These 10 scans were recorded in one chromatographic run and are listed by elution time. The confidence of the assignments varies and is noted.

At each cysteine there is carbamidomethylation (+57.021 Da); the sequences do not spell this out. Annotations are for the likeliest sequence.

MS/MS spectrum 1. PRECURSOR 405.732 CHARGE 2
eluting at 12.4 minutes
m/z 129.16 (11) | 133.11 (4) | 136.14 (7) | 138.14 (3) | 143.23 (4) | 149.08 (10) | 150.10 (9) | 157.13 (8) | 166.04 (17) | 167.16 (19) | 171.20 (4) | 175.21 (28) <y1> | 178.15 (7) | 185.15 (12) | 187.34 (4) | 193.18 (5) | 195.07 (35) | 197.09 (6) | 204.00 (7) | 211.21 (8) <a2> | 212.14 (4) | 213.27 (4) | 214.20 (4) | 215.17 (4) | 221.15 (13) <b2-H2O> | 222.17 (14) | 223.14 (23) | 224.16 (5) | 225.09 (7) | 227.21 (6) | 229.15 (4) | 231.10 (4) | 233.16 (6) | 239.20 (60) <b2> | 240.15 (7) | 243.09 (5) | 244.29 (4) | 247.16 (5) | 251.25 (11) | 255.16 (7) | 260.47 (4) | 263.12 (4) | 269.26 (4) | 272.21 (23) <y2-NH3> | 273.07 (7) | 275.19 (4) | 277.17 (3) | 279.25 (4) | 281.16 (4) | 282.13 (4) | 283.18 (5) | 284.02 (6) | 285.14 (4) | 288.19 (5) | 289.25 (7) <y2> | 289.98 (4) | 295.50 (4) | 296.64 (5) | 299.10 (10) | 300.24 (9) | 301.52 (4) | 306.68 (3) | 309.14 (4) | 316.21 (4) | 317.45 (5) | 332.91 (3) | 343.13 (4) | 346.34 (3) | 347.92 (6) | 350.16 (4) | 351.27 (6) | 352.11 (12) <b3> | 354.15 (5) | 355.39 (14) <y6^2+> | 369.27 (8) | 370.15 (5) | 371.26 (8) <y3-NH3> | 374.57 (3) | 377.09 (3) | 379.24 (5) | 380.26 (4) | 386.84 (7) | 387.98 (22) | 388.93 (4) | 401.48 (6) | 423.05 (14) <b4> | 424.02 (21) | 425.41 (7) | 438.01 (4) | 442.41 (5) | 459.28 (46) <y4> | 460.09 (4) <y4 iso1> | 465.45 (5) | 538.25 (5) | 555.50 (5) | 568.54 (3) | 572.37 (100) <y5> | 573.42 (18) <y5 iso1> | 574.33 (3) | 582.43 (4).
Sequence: THLAVNR (99%)
Theoretical neutral mass: 809.4508 Da | Matched intensity: 38% | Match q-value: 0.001 | Measured neutral mass: 809.449 Da | Cleavage: one end was not made by the enzyme | Order not fixed by the main ion series: none

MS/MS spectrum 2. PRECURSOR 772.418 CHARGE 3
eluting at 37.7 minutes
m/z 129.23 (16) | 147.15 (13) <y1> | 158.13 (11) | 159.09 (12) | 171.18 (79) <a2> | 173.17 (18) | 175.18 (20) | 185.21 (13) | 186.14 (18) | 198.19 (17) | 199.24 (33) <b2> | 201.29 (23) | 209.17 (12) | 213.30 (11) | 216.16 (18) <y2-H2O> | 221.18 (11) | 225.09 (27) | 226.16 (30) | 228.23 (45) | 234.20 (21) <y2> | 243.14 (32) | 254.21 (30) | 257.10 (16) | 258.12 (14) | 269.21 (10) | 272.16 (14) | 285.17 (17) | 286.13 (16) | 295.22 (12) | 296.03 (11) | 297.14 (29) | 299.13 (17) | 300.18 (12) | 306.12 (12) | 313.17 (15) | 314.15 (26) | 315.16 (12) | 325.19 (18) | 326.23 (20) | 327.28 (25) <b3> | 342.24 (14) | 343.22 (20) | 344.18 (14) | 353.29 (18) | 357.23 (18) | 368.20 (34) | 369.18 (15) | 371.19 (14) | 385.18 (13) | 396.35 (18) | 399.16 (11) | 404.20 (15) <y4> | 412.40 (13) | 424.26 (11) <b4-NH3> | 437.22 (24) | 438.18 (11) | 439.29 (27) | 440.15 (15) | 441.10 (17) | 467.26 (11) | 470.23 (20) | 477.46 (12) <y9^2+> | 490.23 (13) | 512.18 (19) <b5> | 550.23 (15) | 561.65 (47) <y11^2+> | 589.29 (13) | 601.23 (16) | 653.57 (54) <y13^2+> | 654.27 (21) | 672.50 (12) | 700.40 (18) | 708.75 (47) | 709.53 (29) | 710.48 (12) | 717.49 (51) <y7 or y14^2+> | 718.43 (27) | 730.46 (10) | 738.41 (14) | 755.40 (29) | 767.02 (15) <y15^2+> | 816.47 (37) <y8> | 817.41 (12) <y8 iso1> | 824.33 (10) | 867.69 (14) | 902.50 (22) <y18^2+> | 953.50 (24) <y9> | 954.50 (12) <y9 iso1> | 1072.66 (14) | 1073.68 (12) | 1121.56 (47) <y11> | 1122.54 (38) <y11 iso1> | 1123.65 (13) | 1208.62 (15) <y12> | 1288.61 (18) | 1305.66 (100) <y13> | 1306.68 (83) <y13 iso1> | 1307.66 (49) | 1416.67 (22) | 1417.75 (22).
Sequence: VVQNAASIVQPSPAHVGQQGLSK (98%)
Theoretical neutral mass: 2314.2393 Da | Matched intensity: 37% | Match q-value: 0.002 | Measured neutral mass: 2314.232 Da | Cleavage: one end was not made by the enzyme | Order not fixed by the main ion series: N4-A5, A6-I8, V9-Q10, P13-A14, V16-Q19, G20-L21

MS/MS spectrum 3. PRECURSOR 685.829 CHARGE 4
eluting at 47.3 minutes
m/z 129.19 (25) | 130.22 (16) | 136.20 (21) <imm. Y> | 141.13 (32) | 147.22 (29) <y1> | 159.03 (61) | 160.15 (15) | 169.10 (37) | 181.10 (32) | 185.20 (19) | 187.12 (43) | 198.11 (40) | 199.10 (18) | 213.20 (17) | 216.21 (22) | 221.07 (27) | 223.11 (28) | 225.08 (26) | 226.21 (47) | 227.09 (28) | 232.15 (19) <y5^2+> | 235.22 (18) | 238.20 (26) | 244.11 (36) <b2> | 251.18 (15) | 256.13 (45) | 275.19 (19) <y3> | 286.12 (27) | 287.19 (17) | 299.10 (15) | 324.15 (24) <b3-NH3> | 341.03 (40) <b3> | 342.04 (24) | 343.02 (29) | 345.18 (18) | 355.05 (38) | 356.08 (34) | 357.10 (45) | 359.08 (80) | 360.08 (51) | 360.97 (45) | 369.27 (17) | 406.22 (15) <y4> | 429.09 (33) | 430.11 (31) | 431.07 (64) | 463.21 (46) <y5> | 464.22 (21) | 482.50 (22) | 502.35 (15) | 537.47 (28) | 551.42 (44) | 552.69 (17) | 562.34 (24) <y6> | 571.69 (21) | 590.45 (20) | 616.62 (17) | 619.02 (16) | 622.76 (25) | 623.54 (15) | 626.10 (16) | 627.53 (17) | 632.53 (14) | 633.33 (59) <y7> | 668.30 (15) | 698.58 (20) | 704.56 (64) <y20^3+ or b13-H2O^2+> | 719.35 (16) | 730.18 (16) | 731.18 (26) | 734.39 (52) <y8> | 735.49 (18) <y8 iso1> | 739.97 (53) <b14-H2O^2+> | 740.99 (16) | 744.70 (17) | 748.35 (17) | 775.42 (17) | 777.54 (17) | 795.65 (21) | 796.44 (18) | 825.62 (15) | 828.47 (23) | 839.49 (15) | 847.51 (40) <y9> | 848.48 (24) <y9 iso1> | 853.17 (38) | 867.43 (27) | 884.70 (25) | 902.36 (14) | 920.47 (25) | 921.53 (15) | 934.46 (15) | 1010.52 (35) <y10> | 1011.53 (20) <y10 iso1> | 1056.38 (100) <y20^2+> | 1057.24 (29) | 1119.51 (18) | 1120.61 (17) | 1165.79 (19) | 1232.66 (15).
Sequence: QDPASMPCTRPPSAPHYLTAVGMGAK (99%)
Theoretical neutral mass: 2739.2931 Da | Matched intensity: 27% | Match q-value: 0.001 | Measured neutral mass: 2739.287 Da | Cleavage: one end was not made by the enzyme | Order not fixed by the main ion series: Q1-D2, A4-M6, P7-H16, G24-A25

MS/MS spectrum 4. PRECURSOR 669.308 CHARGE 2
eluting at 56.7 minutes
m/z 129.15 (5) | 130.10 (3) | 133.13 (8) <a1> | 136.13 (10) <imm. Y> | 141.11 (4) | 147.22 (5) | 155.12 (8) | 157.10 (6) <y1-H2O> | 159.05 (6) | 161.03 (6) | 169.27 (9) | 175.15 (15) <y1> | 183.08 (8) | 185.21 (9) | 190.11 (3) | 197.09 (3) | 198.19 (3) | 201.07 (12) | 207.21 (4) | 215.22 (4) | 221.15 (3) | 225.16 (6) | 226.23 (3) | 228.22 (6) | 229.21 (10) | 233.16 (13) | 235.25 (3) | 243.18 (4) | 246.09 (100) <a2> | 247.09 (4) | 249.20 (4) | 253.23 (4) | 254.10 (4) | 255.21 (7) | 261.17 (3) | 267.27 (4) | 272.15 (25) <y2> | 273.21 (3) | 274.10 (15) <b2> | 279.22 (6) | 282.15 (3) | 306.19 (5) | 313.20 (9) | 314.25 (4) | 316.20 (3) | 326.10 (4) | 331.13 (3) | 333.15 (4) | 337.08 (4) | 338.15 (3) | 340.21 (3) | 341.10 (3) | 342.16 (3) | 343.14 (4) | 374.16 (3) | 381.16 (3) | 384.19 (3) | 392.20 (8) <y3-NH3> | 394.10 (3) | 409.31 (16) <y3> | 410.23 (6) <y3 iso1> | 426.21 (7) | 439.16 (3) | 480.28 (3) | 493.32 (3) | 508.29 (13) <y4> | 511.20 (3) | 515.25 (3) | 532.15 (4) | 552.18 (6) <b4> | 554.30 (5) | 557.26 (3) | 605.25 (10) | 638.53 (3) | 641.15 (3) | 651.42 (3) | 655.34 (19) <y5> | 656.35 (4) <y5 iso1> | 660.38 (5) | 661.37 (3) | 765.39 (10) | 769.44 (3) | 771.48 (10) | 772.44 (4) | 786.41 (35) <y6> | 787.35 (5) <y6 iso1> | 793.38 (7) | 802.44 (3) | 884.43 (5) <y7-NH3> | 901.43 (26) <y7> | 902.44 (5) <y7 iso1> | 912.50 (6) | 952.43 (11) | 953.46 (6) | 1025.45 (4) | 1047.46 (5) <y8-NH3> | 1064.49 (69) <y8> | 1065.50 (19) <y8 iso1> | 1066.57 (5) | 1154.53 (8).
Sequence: CIYDMFVHPR (99%)
Theoretical neutral mass: 1336.6056 Da | Matched intensity: 52% | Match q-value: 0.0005 | Measured neutral mass: 1336.601 Da | Cleavage: one end was not made by the enzyme | Order not fixed by the main ion series: C1-I2

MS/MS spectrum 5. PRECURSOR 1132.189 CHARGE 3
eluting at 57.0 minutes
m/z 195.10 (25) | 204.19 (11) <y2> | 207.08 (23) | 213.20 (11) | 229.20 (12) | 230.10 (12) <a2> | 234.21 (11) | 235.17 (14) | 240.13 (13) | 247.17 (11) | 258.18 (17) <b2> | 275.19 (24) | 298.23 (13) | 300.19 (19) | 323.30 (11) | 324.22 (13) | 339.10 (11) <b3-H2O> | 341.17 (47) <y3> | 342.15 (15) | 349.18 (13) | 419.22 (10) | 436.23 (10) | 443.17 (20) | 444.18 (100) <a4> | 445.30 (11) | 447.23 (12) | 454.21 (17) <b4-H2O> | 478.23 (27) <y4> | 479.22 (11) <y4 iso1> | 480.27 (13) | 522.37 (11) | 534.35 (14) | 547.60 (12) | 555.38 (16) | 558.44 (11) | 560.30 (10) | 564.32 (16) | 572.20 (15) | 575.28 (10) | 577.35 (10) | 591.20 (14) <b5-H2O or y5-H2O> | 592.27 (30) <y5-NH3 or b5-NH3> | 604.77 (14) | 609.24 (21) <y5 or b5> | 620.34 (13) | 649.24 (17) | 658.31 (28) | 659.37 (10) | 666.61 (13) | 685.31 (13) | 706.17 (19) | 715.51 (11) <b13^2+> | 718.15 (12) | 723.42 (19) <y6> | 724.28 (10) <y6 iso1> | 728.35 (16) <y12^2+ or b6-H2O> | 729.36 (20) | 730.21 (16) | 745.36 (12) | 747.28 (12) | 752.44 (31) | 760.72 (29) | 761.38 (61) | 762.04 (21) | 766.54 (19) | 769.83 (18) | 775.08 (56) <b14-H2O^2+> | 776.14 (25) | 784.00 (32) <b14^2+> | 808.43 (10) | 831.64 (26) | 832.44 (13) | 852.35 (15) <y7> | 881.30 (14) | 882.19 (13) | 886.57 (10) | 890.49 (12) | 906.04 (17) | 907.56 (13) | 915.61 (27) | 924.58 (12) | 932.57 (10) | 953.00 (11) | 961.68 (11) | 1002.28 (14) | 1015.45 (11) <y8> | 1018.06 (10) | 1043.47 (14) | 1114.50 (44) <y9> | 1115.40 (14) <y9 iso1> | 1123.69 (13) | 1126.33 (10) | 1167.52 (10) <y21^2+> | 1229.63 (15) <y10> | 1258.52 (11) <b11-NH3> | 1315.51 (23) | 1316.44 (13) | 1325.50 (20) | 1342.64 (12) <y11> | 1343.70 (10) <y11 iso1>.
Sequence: QEVDHHWQASGGPHIVCILDVYENMHHGK via the M+1 peak (95%)
Theoretical neutral mass: 3392.5567 Da | Matched intensity: 35% | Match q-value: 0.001 | Measured neutral mass: 3393.545 Da (M+1 peak) | Order not fixed by the main ion series: Q1-E2, V3-Q8, A9-P13, I15-I18, N24-M25, G28-K29

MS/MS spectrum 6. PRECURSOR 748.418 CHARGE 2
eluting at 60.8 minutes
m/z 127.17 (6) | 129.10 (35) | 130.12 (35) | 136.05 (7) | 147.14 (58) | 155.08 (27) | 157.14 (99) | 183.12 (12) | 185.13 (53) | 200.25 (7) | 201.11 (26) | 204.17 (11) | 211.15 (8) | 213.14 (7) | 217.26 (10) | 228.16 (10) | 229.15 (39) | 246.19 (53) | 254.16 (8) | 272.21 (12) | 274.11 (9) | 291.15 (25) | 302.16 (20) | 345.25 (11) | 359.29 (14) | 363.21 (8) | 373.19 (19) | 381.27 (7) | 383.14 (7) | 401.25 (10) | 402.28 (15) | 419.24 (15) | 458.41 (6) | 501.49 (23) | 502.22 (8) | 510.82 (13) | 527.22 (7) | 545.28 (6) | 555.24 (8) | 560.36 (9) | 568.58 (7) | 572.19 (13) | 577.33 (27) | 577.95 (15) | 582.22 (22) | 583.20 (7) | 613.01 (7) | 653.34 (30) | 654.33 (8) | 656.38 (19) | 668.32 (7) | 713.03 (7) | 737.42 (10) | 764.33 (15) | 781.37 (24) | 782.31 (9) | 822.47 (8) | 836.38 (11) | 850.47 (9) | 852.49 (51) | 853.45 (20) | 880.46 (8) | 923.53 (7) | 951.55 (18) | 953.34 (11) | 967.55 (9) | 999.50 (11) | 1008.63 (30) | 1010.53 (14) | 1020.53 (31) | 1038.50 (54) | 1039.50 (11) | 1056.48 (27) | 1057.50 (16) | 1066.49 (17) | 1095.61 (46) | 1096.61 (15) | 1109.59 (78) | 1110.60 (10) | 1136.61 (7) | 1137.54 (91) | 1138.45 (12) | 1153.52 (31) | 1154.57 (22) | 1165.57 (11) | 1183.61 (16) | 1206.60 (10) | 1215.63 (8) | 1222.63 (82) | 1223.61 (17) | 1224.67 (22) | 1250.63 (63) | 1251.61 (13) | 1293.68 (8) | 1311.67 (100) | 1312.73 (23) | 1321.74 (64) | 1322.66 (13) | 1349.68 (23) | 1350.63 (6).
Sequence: no peptide assigned
Measured neutral mass: 1494.821 Da

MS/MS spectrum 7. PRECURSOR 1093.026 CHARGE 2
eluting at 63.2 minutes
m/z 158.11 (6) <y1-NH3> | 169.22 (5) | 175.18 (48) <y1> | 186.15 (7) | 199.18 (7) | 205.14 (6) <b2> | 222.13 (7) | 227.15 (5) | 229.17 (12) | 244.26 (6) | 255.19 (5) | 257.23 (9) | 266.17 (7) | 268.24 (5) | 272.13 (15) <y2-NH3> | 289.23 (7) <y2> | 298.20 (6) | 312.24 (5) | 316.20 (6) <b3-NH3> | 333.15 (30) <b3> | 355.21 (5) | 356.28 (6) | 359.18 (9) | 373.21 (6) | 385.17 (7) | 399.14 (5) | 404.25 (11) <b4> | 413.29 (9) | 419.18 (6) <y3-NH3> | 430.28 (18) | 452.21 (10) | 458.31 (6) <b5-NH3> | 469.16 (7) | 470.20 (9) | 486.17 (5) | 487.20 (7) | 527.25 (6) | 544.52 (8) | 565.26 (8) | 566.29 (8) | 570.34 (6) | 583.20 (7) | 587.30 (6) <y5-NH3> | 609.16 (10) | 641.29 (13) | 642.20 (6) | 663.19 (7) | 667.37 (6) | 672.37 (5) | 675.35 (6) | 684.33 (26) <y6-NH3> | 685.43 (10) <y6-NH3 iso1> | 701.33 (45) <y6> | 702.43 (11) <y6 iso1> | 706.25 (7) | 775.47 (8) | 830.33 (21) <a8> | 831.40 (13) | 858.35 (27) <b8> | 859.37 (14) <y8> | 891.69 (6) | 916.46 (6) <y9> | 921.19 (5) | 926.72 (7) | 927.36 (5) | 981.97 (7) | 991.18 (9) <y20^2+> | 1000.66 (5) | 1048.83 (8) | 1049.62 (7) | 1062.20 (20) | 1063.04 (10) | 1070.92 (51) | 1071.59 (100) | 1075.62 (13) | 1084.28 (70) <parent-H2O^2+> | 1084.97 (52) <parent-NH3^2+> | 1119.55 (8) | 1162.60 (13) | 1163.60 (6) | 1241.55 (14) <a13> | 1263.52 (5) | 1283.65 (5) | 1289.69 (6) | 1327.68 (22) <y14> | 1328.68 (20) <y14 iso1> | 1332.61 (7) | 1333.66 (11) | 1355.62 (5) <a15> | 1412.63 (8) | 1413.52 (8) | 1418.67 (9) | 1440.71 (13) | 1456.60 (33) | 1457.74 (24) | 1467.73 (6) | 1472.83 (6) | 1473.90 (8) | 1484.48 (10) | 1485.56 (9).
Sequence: FGQAATMEGIGAIGGTPPAFNR + a sodium ion in place of a proton (+21.982 Da) (site open) (40%)
Measured neutral mass: 2184.037 Da

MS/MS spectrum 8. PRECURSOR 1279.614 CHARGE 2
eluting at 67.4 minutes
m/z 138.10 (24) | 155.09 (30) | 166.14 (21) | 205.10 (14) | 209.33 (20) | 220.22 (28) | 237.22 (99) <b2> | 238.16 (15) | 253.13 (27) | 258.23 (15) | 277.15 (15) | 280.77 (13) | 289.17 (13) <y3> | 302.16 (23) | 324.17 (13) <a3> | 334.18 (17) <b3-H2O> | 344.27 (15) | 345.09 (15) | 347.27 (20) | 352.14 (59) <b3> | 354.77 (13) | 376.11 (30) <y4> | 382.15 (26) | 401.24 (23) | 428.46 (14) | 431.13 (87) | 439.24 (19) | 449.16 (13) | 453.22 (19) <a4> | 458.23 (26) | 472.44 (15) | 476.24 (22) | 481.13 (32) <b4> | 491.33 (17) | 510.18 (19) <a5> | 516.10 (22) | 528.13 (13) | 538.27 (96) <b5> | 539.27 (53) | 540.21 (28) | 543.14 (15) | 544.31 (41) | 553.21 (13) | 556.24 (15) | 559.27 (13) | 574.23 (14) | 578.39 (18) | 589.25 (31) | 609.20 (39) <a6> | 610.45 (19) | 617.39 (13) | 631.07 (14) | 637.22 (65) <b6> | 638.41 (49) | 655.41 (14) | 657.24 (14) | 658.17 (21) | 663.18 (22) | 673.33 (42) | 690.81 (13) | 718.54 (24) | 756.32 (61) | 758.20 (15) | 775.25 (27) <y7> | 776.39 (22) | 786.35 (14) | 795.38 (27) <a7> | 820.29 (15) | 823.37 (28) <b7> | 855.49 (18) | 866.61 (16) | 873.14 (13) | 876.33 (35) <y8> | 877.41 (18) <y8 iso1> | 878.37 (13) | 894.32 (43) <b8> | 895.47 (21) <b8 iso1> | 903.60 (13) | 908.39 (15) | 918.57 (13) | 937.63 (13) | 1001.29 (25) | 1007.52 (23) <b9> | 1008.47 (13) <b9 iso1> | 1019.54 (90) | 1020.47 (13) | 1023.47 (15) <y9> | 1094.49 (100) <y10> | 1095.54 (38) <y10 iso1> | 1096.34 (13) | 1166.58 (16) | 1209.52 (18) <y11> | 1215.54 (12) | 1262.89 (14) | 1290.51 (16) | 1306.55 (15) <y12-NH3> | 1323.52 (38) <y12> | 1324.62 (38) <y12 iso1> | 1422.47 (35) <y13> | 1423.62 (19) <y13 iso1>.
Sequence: VHDEGVWALQVNDAFTHVYSGGR via the M+1 peak (99%)
Theoretical neutral mass: 2556.2146 Da | Matched intensity: 41% | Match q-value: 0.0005 | Measured neutral mass: 2557.213 Da (M+1 peak) | Order not fixed by the main ion series: V1-H2, H17-Y19, G21-R23

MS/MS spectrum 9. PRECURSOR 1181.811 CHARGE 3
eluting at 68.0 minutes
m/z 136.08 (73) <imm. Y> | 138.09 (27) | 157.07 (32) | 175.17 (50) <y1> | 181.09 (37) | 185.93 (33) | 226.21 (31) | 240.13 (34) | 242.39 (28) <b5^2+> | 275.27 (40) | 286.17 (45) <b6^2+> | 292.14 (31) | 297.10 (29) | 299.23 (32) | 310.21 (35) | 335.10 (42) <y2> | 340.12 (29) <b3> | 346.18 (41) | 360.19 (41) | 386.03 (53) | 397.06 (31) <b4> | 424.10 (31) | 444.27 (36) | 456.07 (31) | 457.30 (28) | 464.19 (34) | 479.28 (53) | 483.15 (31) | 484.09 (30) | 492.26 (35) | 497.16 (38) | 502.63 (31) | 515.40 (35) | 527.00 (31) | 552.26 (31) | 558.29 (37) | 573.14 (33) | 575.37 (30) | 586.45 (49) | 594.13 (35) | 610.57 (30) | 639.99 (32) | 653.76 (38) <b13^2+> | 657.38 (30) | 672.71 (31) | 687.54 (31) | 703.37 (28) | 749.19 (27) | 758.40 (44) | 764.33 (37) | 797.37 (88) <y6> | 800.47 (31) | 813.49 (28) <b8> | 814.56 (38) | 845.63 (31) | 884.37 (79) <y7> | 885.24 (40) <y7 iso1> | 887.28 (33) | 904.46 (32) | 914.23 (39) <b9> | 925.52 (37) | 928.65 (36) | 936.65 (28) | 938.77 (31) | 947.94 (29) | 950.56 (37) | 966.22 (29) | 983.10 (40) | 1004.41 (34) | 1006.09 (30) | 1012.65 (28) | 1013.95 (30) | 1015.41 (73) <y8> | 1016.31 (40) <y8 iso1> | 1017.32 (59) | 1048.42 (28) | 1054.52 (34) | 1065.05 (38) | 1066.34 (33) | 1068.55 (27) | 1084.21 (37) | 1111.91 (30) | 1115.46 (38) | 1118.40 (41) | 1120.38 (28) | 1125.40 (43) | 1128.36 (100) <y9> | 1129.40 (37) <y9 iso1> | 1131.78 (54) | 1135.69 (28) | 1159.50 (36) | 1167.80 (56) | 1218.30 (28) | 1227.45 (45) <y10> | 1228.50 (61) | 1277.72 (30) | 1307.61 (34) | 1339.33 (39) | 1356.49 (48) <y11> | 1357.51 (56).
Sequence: SDHGSSQNTSMSSIYQNCAMEVLMSSCSQCR via the M+1 peak (95%)
Theoretical neutral mass: 3541.4095 Da | Matched intensity: 25% | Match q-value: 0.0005 | Measured neutral mass: 3542.411 Da (M+1 peak) | Order not fixed by the main ion series: S1-H3, Q7-N8, S10-S13, I14-M20, S26-Q29

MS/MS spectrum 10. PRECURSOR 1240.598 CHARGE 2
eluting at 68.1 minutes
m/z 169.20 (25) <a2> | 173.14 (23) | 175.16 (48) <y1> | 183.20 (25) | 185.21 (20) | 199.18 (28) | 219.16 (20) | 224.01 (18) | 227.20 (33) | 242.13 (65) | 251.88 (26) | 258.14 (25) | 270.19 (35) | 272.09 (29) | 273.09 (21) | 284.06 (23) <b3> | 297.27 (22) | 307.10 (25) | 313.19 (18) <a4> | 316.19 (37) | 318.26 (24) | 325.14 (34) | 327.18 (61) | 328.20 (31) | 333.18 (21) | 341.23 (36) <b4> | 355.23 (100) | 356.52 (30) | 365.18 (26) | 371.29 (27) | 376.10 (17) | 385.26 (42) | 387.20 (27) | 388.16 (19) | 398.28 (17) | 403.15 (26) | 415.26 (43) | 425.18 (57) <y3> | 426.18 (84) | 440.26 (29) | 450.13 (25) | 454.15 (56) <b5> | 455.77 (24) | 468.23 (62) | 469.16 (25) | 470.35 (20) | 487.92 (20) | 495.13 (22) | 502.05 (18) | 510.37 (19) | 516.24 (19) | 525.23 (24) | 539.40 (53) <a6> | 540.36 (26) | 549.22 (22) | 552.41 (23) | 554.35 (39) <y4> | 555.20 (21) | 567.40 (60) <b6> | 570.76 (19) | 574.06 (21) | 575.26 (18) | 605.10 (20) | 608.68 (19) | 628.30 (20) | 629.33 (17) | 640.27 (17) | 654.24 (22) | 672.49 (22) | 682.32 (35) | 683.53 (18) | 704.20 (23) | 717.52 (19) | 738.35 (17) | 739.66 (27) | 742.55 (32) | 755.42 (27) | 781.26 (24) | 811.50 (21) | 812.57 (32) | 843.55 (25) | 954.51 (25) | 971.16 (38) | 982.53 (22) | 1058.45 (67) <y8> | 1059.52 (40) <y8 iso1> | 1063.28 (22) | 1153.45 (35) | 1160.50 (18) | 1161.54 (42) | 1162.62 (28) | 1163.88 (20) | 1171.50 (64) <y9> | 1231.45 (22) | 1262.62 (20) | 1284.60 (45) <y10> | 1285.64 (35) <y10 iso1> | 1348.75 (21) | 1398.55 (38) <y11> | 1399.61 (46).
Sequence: VPSGLIVDYHNLLSQCEESYR via the M+1 peak (98%)
Theoretical neutral mass: 2478.1849 Da | Matched intensity: 23% | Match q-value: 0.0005 | Measured neutral mass: 2479.181 Da (M+1 peak) | Order not fixed by the main ion series: V1-S3, V7-H10, S14-E17, S19-Y20

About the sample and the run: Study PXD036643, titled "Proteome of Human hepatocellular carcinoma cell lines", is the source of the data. Sample organism: Homo sapiens. Sample conditions: run type: fraction series; strain: HCCLM3; material: cultured cells; health: hepatocellular carcinoma; medium: DMEM with 10% fetal bovine serum; extract: whole-cell lysate tryptic peptides, high-pH reversed-phase fractionated; fraction: 6. Protease used: trypsin. The spectra come from Q Exactive HF, and fragmentation was by HCD. Low-resolution MS/MS; allow 0.5 m/z on fragment masses.